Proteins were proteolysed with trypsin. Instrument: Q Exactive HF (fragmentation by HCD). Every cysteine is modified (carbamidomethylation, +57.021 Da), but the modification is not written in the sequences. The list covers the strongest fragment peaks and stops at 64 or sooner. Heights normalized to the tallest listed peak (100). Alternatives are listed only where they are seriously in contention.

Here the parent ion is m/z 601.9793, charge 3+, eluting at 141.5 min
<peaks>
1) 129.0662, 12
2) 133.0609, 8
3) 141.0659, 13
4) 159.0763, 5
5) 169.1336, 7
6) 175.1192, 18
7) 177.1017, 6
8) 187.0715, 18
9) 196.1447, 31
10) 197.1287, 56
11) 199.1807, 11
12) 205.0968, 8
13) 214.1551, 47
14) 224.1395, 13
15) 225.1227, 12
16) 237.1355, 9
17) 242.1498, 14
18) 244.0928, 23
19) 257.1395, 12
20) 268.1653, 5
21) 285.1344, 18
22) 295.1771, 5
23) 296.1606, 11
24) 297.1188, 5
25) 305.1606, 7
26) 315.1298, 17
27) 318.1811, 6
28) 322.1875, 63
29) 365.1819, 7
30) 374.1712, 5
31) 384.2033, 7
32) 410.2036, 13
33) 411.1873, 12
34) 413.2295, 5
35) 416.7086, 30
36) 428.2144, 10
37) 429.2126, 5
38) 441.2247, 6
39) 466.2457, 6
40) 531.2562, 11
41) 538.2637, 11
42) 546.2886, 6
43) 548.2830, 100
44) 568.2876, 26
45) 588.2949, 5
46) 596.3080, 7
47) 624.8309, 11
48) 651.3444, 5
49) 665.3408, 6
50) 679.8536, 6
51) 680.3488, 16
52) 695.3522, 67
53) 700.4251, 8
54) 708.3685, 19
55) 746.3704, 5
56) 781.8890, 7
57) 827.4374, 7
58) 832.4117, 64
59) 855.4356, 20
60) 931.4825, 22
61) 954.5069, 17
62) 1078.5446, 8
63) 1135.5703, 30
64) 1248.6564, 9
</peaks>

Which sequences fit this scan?
QLADQLGFVHFPEFR [0.99]

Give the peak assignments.
internal AD-CO (159.08), y1 (175.12), internal GF-CO (177.10), internal AD (187.07), internal GF (205.10), a2 (214.16), b2-H2O (224.14), b2-NH3 (225.12), internal VH (237.14), b2 (242.15), internal DQ (244.09), internal HF-CO (257.14), internal HF (285.13), b3-H2O (295.18), b3-NH3 (296.16), y2-NH3 (305.16), internal ADQ (315.13), internal LGF (318.18), y2 (322.19), internal FPE (374.17), internal FVH (384.20), b4-H2O (410.20), b4-NH3 (411.19), y6++ (416.71), b4 (428.21), internal GFVH (441.22), y7++ (466.25), y4-NH3 (531.26), b5-H2O (538.26), b10-H2O++ (546.29), y4 (548.28), y9++ (568.29), precursor-NH3+++ (596.31), y10++ (624.83), b6-H2O (651.34), y11-H2O++ (679.85), y11-NH3++ (680.35), y5 (695.35), b7-H2O (708.37), y12++ (746.37), y13++ (781.89), y6 (832.41), b8-H2O (855.44), y7 (931.48), b9-H2O (954.51), y8 (1078.54), y9 (1135.57), y10 (1248.66)